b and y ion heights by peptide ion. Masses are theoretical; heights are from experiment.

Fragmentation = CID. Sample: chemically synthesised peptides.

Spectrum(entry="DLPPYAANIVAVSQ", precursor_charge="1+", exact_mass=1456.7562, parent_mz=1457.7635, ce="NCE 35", mz_values=[586.287,616.366,657.324,728.361,730.409,801.446,842.404,872.484,955.488,1035.547,1054.557,1125.594,1132.600,1224.662,1229.652,1311.694,1342.737], intensity_values=[1,1,1,1,1,1,2,1,10,1,15,15,1,100,39,16,1], ion=["b5","y6","b6","b7","y7","y8","b8","y9","b9","y10","b10","b11","y11","b12","y12","b13","y13"])

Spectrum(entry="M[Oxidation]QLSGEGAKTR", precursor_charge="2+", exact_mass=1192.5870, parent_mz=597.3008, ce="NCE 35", mz_values=[175.119,276.101,276.167,331.185,359.696,389.185,403.212,404.262,459.721,459.754,475.299,476.217,523.783,532.320,533.239,661.363,662.281,718.384,719.303,790.340,805.416,918.435,918.500,1019.483,1046.559], intensity_values=[9,30,30,8,2,29,3,14,19,19,12,12,18,36,34,9,14,47,20,17,100,67,67,17,17], ion=["y1","b2","y2","y6^2","y7^2","b3","y8^2","y3","b9^2","y9^2","y4","b4","y10^2","y5","b5","y6","b6","y7","b7","b8","y8","b9","y9","b10","y10"])

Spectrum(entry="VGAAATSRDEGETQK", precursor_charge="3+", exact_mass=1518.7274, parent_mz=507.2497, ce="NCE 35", mz_values=[147.113,157.097,228.134,253.134,275.171,281.645,299.171,346.167,357.698,370.208,376.219,403.680,415.212,471.256,479.733,481.731,508.244,525.247,558.288,562.283,572.765,575.770,623.289,646.807,682.326,687.318,691.326,710.837,714.389,806.353,829.416,958.459,962.454,1015.480,1049.486,1144.523,1150.533,1245.571,1292.608], intensity_values=[1,5,7,1,1,1,6,1,2,5,1,1,2,2,5,2,1,9,1,3,1,24,1,49,44,1,2,100,1,2,1,1,1,1,1,1,1,1,1], ion=["y1","b2","b3","y4^2","y2","y5^2","b4","y6^2","b8^2","b5","y3","y7^2","b9^2","b6","b10^2","y8^2","b11^2","y9^2","b7","y5","b12^2","y10^2","b13^2","y12^2","y13^2","b14^2","y6","y14^2","b8","y7","b9","b10","y8","b11","y9","b12","y10","b13","y12"])

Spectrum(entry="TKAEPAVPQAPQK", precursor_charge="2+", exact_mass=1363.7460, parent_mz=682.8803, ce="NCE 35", mz_values=[230.150,275.171,301.187,334.690,349.198,372.224,384.224,430.230,443.261,468.269,497.272,527.282,532.790,545.798,568.309,571.320,598.320,609.828,632.356,668.373,697.388,767.441,794.441,838.478,922.499,935.531,993.536,1064.573,1090.589,1135.611,1218.648,1263.706], intensity_values=[6,1,4,1,1,8,1,21,3,4,2,1,1,1,1,1,3,1,3,78,31,6,1,4,2,100,11,12,1,30,2,1], ion=["b2","y2","b3","y6^2","b7^2","y3","y7^2","b4","y4","y9^2","b10^2","b5","y10^2","b11^2","y11^2","y5","b6","b12^2","y12^2","y6","b7","y7","b8","y8","b9","y9","b10","y10","b11","y11","b12","y12"])

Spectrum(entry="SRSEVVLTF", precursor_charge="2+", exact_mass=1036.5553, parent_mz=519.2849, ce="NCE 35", mz_values=[166.086,244.140,267.134,329.680,331.172,380.218,386.222,436.745,460.215,479.286,559.283,578.355,658.352,707.397,771.436,794.429,872.484,950.531], intensity_values=[15,1,35,1,1,20,4,100,1,7,10,1,30,1,53,1,31,1], ion=["y1","b2","y2","b6^2","b3","y3","b7^2","b8^2","b4","y4","b5","y5","b6","y6","b7","y7","b8","y8"])

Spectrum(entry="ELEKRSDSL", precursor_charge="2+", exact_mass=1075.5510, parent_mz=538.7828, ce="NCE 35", mz_values=[219.134,243.134,250.639,328.690,334.161,353.198,372.177,372.206,417.719,421.193,429.719,473.235,474.261,500.271,577.294,656.373,705.389,743.405,834.432,858.432,945.464,947.516], intensity_values=[15,11,1,1,2,49,11,11,33,100,92,94,65,2,30,6,62,4,41,15,3,1], ion=["y2","b2","b4^2","b5^2","y3","y6^2","b3","b6^2","y7^2","y4","b7^2","b8^2","y8^2","b4","y5","b5","y6","b6","y7","b7","b8","y8"])